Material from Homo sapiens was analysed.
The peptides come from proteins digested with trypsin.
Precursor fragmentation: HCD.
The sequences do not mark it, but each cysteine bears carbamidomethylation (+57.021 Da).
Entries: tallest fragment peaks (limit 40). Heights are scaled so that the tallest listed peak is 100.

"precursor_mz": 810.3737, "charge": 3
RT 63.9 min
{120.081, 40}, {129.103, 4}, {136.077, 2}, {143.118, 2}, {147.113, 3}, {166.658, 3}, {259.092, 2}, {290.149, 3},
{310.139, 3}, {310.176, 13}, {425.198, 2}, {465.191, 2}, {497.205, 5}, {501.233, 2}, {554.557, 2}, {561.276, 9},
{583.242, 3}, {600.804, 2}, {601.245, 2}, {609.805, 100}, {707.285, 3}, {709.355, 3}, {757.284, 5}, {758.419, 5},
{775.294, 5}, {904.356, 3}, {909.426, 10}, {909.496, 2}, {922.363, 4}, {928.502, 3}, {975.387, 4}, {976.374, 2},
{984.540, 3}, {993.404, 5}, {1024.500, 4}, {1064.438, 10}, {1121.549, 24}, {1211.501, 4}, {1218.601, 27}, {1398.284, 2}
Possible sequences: {"[Carbamyl]-EEVDQMFAAFPPDVTGNLDYK": "99%"}
Error: +4.1 ppm; Bonds covered: 10 of 20; Source protein: Myosin regulatory light chain 2, ventricular/cardiac muscle isoform (MYL2, P10916); Order not fixed by the main ion series: E1-M6, D13-T15, G16-D19
Peak annotations:
- y1, 147.113
- y2, 310.176
- y6, 709.355
- y9, 1024.500
- y10, 1121.549
- y10²⁺, 561.276
- y11, 1218.601
- y11²⁺, 609.805
- b6, 775.294
- b7, 922.363
- b8, 993.404
- b9, 1064.438
- b10, 1211.501
- y1-H2O, 129.103
- y11-H2O²⁺, 600.804
- b6-H2O, 757.284
- b7-H2O, 904.356
- b8-H2O, 975.387
- b8-NH3, 976.374
- internal FAA, 290.149
- internal PPD, 310.139
- immonium F, 120.081
- immonium Y, 136.077